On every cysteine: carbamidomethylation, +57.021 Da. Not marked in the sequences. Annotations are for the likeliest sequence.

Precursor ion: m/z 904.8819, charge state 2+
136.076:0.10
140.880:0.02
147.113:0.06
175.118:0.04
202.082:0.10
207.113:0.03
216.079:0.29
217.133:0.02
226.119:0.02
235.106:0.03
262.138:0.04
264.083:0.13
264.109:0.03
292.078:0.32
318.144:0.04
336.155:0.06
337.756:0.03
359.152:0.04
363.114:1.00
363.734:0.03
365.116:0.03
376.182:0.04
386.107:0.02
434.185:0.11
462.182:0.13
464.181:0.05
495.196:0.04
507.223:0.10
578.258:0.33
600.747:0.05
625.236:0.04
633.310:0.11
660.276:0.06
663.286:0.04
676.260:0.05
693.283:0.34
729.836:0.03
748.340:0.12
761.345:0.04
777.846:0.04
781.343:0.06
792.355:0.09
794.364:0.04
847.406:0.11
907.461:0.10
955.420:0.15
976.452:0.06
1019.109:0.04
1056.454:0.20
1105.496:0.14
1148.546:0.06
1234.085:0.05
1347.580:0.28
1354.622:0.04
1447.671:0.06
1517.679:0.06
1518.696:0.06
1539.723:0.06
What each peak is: 136.076 is imm Y, 147.113 is y1, 262.138 is y2, 264.083 is a2, 292.078 is b2, 359.152 is y3-NH3, 363.114 is b3, 376.182 is y3, 434.185 is a4, 462.182 is b4, 507.223 is y4, 578.258 is y5, 625.236 is b5, 676.260 is y6-NH3, 693.283 is y6, 792.355 is y7, 955.420 is y8, 1056.454 is y9, 1347.580 is y11, 1517.679 is y13
Sequence: CMAVYQTYVN[Deamidated]AMNDK (confidence 99%)
Modified residues: deamidation on N10
Calculated monoisotopic mass: 1807.7579 Da
Error: -4.8 ppm
Backbone bonds with an ion: 13 of 14
Source protein: Cleavage and polyadenylation specificity factor subunit 3 (CPSF3, Q9UKF6)

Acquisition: The analysed material came from Homo sapiens. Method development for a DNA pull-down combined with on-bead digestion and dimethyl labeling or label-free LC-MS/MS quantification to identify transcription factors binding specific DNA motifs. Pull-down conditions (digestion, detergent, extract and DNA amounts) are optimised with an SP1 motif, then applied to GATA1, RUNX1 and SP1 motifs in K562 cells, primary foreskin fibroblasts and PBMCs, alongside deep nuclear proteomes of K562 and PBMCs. Experimental condition: strain: K562; treatment: none (nuclear proteome); extract: nuclear extract, FASP digest; method: label-free, SAX fractionation; fraction: SAX pH 5. Protease: trypsin. The fragments were produced by HCD.